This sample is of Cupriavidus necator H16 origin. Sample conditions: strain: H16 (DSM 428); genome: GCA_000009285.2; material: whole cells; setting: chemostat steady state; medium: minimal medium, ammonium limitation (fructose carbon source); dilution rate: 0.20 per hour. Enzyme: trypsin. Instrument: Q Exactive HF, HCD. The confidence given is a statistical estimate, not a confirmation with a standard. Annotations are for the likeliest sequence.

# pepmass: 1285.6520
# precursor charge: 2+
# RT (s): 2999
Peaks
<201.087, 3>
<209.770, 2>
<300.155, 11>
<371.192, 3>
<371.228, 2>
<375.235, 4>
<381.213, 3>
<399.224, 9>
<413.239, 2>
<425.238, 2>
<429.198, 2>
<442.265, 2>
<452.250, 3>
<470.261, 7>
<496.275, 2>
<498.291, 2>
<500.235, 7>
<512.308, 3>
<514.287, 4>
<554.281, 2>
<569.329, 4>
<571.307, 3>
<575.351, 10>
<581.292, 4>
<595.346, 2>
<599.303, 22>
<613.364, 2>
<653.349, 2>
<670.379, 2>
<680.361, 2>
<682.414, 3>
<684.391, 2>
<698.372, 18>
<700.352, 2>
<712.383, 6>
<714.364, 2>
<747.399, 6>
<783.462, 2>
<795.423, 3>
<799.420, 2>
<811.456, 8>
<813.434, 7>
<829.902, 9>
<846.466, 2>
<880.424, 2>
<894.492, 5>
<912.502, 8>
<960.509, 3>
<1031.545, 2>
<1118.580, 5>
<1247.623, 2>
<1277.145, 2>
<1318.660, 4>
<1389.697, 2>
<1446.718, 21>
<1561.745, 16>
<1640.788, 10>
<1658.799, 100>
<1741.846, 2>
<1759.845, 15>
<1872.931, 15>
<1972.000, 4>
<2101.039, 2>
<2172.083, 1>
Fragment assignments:
- y3+ +TVR, 375.235
- y5+ +TV, 575.351
- y7+ +GD, 747.399
- y8+ +V, 846.466
- y9+ +N, 960.509
- y10+ +A, 1031.545
- y11+ +S, 1118.580
- y12+ +E, 1247.623
- y13+ +A, 1318.660
- y14+ +A, 1389.697
- y15+ +G, 1446.718
- y16+ +N[Deamidated], 1561.745
- y17+ +P, 1658.799
- y17++, 829.902
- y18+ +T, 1759.845
- y18++, 880.424
- y19+ +L, 1872.931
- y20+ +V, 1972.000
- y21+ +E, 2101.039
- y22+ +A, 2172.083
- b2+ +EA, 201.087
- b3+ +V, 300.155
- b4+ +V, 399.224
- b5+ +A, 470.261
- b6+ +E, 599.303
- b7+ +V, 698.372
- b8+ +L, 811.456
- b9+ +T, 912.502
- y17-H2O+, 1640.788
- y18-H2O+, 1741.846
- b4-H2O+, 381.213
- b5-H2O+, 452.250
- b6-H2O+, 581.292
- b7-H2O+, 680.361
- b9-H2O+, 894.492
- a4+, 371.228
- a5+, 442.265
- a6+, 571.307
- a7+, 670.379
- a8+, 783.462
- p-NH3++, 1277.145
- int. AEVL, 413.239
First choice: EAVVAEVLTPN[Deamidated]GAAESANVGDTVTVR 99%
Mods: deamidation on N11
Molecular formula: C108H180N30O42
Calculated mass: 2569.2871 Da
Explained intensity: 85%
Bond coverage: 20 of 25
From protein: sulfate adenylyltransferase (cysN1, Q0K7F0)
Protein's organism: Cupriavidus necator
Observed mass: 2569.289 Da
Residues the ladder does not order: E1-A2, G20-D21, T22-V23, T24-R26